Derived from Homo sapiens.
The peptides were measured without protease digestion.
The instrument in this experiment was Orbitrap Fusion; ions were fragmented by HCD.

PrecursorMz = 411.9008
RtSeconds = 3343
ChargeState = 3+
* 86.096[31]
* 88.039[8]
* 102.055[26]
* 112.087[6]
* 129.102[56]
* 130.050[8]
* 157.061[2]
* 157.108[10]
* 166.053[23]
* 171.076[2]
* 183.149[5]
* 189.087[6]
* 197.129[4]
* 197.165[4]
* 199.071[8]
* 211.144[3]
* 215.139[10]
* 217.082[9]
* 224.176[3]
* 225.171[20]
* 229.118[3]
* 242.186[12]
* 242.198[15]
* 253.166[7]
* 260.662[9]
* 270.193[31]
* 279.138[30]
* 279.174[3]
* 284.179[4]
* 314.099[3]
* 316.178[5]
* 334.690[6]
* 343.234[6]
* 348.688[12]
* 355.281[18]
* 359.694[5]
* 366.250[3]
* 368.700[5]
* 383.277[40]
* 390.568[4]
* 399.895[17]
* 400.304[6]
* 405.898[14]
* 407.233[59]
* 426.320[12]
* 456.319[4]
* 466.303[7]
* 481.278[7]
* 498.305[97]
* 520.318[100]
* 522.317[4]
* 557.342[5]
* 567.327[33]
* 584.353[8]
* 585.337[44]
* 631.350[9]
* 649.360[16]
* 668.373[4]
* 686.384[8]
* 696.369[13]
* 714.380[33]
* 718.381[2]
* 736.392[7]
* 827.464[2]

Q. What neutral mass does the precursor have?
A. Neutral mass: 1232.681 Da; formula: (m/z − 1.00728) × 3.

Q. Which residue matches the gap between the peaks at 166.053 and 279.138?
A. The observed gap, 113.085, agrees with the residue mass of leucine or isoleucine (L/I), 113.084.

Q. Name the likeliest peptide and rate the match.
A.
- RLLDSEIKIM(ox), 0.99

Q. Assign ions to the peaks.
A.
- y1 +M(ox), 166.053
- y2 +I, 279.138
- y3 +K, 407.233
- y4 +I, 520.318
- y4^2+, 260.662
- y5 +E, 649.360
- y6 +S, 736.392
- y6^2+, 368.700
- b2 +RL, 270.193
- b3 +L, 383.277
- b4 +D, 498.305
- b5 +S, 585.337
- b6 +E, 714.380
- b7 +I, 827.464
- y2-64, 215.139
- y3-64, 343.234
- y4-64, 456.319
- y5-18, 631.350
- y5-18^2+, 316.178
- y6-18, 718.381
- y6-18^2+, 359.694
- b2-17, 253.166
- b3-17, 366.250
- b4-17, 481.278
- b5-18, 567.327
- b6-18, 696.369
- b6-18^2+, 348.688
- a2, 242.198
- a3, 355.281
- a5, 557.342
- a6, 686.384
- parent-64^3+, 390.568
- parent-18^3+, 405.898
- int. SE-28, 189.087
- int. SE-18, 199.071
- int. SE, 217.082
- int. LD, 229.118
- int. IK, 242.186
- imm L/I, 86.096
- imm D, 88.039
- imm E, 102.055
- imm R-17, 112.087

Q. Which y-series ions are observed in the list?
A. y1, y2, y3, y4, y5 and y6.